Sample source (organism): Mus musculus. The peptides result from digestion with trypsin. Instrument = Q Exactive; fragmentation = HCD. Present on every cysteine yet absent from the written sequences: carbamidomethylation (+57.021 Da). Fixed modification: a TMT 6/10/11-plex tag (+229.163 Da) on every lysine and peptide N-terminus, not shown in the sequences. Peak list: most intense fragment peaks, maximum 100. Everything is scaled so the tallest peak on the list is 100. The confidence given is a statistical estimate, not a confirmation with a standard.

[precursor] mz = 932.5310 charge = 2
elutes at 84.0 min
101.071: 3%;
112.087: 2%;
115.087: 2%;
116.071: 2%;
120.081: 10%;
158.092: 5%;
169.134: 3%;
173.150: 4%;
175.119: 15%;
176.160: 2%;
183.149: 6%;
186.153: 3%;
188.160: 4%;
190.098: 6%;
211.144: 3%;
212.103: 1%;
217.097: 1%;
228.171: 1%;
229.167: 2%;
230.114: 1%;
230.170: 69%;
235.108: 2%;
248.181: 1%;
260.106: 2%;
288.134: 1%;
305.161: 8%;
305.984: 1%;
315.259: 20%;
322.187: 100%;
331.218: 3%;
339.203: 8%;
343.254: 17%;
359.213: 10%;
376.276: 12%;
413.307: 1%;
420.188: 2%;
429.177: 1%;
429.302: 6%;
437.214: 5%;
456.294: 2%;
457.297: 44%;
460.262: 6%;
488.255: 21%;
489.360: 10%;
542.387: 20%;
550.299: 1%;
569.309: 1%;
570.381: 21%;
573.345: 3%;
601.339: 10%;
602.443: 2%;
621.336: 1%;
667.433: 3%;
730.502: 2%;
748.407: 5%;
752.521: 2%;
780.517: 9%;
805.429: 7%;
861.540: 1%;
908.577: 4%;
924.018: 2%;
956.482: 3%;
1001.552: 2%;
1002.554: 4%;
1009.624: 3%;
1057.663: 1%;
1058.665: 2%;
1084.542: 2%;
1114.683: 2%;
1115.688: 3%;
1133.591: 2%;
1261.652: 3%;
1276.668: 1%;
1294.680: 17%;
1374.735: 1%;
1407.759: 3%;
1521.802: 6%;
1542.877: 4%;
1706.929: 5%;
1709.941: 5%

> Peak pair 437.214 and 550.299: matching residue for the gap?
Delta = 113.085; match: leucine or isoleucine (L/I) (residue mass 113.084).

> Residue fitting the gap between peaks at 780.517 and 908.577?
Spacing 128.060 -> glutamine (Q), residue mass 128.059.

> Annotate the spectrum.
immonium Q (101.071), immonium R-NH3 (112.087), immonium F (120.081), y(1)-NH3+ (158.092), y(1)+ (175.119), LP-CO internal (183.149), LP internal (211.144), QT-H2O internal (212.103), FS-H2O internal (217.097), QT internal (230.114), cleaved tag (230.170), FS internal (235.108), y(2)-NH3+ (305.161), a(1)+ (315.259), y(2)+ (322.187), PIQ internal (339.203), b(1)+ (343.254), y(3)-NH3+ (420.188), a(2)+ (429.302), y(3)+ (437.214), b(2)+ (457.297), a(3)+ (542.387), y(4)+ (550.299), b(3)+ (570.381), y(5)+ (621.336), b(4)+ (667.433), a(5)+ (752.521), b(5)+ (780.517), b(6)+ (908.577), parent-NH3++ (924.018), y(8)+ (956.482), b(7)+ (1009.624), y(9)+ (1084.542), y(11)-H2O+ (1276.668), y(11)+ (1294.680), y(12)+ (1407.759), y(13)+ (1521.802), b(12)+ (1542.877)

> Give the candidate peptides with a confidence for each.
- INLPIQTFSALN(deam)FR: firm

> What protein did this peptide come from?
Desmin (Des, P31001), residues 415 to 428.